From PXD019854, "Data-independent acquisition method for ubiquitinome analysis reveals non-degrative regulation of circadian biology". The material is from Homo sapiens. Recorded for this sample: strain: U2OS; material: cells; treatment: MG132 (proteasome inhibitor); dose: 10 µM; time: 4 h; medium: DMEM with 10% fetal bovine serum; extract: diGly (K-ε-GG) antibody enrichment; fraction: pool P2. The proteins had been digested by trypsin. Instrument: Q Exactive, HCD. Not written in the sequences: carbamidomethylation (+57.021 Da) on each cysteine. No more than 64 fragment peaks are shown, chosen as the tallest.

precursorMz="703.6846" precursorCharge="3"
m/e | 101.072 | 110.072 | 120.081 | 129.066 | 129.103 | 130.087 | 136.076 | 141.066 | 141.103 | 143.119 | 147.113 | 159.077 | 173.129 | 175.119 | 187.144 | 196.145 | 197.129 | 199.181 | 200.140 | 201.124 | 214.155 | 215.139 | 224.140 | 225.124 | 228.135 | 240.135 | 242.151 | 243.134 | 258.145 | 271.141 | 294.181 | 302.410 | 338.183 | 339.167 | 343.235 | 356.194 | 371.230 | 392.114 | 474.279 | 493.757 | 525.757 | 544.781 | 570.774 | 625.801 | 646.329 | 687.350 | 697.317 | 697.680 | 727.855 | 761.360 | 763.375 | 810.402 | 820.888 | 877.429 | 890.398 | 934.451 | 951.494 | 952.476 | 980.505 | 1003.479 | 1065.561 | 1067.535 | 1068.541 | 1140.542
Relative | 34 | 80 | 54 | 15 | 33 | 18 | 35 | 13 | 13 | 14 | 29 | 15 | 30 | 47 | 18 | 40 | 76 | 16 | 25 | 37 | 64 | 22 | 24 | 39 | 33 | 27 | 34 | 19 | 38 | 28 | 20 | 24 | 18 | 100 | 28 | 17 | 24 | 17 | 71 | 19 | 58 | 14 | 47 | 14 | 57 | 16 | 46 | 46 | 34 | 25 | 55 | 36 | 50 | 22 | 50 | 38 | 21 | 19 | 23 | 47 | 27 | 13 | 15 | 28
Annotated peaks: 175.119 [y(1)], 474.279 [y(3)], 646.329 [y(5)], 761.360 [y(6)], 890.398 [y(7)], 1003.479 [y(8)], 1140.542 [y(9)], 570.774 [y(9)^2], 727.855 [y(12)^2], 763.375 [y(13)^2], 820.888 [y(14)^2], 877.429 [y(15)^2], 934.451 [y(16)^2], 242.151 [b(2)], 356.194 [b(3)], 625.801 [y(10)-18^2], 224.140 [b(2)-18], 225.124 [b(2)-17], 338.183 [b(3)-18], 339.167 [b(3)-17], 951.494 [b(9)-18], 952.476 [b(9)-17], 544.781 [b(10)-18^2], 101.072 [a(1)], 214.155 [a(2)], 697.680 [parent-18^3], 141.066 [int AS-18], 159.077 [int AS], 200.140 [int LN-28], 215.139 [int LE-28], 228.135 [int LN], 240.135 [int ASV-18], 243.134 [int LE], 258.145 [int ASV], 110.072 [imm. H]
Top candidate: QLNLDASVQHLEDGDGK[GG]R, 99%
Chemical formula: C86H141N29O33
Theoretical neutral mass: 2108.0247 Da
Mass error: +3.5 ppm
Matched intensity: 61%
Cleavages seen: 12 of 17
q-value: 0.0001
Measured neutral mass: 2108.032 Da
Order not fixed by the main ion series: Q1-L2, S7-Q9, G14-D15, G16-K17